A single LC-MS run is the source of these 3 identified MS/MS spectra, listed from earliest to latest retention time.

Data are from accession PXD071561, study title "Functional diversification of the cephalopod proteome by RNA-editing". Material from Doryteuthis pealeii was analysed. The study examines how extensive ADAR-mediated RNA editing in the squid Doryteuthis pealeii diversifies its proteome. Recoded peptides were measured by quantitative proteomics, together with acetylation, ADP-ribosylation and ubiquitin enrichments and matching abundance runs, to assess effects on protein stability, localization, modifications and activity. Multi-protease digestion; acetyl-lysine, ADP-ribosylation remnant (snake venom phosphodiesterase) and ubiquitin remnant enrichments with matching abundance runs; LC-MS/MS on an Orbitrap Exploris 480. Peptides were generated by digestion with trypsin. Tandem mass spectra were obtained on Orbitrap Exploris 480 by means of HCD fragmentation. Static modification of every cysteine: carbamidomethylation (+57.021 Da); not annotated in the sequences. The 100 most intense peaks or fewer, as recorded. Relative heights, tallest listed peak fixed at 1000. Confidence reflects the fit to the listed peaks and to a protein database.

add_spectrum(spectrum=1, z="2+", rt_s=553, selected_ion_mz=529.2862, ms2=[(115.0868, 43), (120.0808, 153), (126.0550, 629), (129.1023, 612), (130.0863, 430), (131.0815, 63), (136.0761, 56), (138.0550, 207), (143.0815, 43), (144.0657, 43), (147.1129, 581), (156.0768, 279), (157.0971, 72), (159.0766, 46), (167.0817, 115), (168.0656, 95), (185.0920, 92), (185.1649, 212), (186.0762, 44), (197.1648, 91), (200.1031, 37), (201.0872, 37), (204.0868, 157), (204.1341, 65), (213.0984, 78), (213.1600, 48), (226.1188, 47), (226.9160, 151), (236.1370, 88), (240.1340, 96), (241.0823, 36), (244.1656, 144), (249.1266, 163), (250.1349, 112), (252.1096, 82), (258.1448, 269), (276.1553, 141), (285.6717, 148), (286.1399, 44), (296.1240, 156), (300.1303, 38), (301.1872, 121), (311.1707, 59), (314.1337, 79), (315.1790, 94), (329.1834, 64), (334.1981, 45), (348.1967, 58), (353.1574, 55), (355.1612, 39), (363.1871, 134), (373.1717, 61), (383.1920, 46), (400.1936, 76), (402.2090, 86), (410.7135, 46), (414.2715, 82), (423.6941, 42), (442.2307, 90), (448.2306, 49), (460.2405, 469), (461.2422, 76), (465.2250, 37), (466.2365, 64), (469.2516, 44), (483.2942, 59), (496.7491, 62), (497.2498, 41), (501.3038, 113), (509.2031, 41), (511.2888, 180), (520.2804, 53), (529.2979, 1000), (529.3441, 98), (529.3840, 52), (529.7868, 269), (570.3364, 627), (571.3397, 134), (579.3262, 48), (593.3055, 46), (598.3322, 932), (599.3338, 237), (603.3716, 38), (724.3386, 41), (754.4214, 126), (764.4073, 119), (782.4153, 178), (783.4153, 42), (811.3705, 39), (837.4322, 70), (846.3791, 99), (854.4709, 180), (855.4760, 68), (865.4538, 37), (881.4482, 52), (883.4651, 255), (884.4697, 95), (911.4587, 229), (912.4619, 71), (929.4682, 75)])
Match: SARSPVPSEK
ID confidence: high
Lower-ranked matches: n/a
Bond coverage: 8 of 9
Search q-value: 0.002
From protein: Neurofilament protein (NF220, Q25388)
Peak labels:
y1 147.1129
y2 276.1553
y3 363.1871
y4 460.2405
b2 159.0766
b3 315.1790
b4 402.2090
b5^2 250.1349
b6 598.3322
b7^2 348.1967
b8 782.4153
b9 911.4587
y1-H2O 129.1023
y1-NH3 130.0863
y2-H2O 258.1448
y4-H2O 442.2307
b8-H2O 764.4073
a2 131.0815
a6 570.3364
a8 754.4214
a9 883.4651
precursor-H2O^2 520.2804
PSE-H2O internal 296.1240
PSE internal 314.1337
y4 iso1 461.2422
a6 iso1 571.3397
b6 iso1 599.3338
b8 iso1 783.4153
a9 iso1 884.4697
b9 iso1 912.4619

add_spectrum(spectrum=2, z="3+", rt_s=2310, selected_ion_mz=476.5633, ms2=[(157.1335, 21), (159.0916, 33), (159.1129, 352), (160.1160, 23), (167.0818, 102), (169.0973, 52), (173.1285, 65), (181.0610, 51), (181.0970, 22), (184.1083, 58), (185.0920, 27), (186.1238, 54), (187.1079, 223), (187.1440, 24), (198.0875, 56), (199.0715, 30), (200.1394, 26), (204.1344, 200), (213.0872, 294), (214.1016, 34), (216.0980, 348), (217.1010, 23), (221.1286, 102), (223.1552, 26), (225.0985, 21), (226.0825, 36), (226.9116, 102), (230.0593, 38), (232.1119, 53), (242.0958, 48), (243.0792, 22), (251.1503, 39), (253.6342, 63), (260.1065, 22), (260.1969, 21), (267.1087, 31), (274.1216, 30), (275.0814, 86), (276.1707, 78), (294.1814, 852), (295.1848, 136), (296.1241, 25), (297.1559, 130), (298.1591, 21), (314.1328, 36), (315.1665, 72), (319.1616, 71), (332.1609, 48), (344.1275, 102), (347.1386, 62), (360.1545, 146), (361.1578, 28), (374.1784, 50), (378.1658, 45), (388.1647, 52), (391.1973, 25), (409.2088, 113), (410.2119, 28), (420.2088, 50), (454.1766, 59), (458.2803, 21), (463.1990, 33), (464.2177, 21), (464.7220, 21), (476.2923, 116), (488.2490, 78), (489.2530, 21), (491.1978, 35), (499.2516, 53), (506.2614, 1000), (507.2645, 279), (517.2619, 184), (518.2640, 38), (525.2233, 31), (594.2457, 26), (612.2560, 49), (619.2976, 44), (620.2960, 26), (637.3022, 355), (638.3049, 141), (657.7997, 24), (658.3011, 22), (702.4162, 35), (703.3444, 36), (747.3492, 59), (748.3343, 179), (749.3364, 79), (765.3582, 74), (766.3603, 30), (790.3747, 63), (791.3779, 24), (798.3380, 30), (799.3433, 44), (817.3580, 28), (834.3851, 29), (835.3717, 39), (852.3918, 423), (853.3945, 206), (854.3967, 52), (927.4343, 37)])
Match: ICNLHSWPTDGK
ID confidence: fairly high
Lower-ranked matches: n/a
Bond coverage: 10 of 11
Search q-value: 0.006
Peak labels:
y2 204.1344
y3 319.1616
y4 420.2088
y5 517.2619
y6 703.3444
y7 790.3747
y8 927.4343
y8^2 464.2177
y11^2 657.7997
b2 274.1216
b3 388.1647
y2-H2O 186.1238
y2-NH3 187.1079
y5-H2O 499.2516
immonium W 159.0916
y8^2 iso1 464.7220
y5 iso1 518.2640
y11^2 iso1 658.3011
y7 iso1 791.3779

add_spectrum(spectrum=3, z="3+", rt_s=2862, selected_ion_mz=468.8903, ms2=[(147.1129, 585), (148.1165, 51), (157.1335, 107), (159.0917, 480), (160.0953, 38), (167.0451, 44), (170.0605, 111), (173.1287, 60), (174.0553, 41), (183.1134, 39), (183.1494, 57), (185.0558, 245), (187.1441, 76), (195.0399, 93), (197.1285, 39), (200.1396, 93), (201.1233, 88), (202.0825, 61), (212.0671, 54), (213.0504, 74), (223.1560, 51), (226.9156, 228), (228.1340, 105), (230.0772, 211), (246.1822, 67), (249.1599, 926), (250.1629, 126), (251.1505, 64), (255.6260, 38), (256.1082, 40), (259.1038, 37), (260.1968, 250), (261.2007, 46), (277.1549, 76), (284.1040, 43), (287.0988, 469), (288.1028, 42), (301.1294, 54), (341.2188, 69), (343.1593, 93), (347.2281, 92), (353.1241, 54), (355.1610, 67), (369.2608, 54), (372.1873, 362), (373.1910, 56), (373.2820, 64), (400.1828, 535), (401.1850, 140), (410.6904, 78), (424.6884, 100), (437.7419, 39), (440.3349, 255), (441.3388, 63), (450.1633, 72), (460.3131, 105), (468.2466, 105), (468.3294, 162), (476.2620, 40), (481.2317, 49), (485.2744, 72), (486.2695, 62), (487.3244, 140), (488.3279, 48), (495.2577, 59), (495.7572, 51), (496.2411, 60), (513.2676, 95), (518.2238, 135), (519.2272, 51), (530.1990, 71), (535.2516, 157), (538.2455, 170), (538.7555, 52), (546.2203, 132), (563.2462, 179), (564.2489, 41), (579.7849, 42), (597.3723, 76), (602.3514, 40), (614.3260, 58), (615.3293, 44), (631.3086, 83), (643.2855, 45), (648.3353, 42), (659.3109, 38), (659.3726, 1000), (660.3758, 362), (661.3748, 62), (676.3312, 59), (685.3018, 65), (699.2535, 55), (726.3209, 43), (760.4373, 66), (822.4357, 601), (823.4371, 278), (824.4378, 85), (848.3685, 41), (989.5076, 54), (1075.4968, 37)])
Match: DNWDNYHITVK
ID confidence: high
Lower-ranked matches: n/a
Bond coverage: 9 of 10
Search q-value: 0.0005
From protein: Na+/K+ ATPase beta subunit (A4LAB0)
Location: 208-218
Peak labels:
y1 147.1129
y2 246.1822
y3 347.2281
y4 460.3131
y5 597.3723
y6 760.4373
y7^2 437.7419
y8 989.5076
y8^2 495.2577
b2 230.0772
y9-NH3^2 579.7849
b2-H2O 212.0671
b2-NH3 213.0504
a2 202.0825
immonium W 159.0917
y1 iso1 148.1165
immonium W iso1 160.0953
y8^2 iso1 495.7572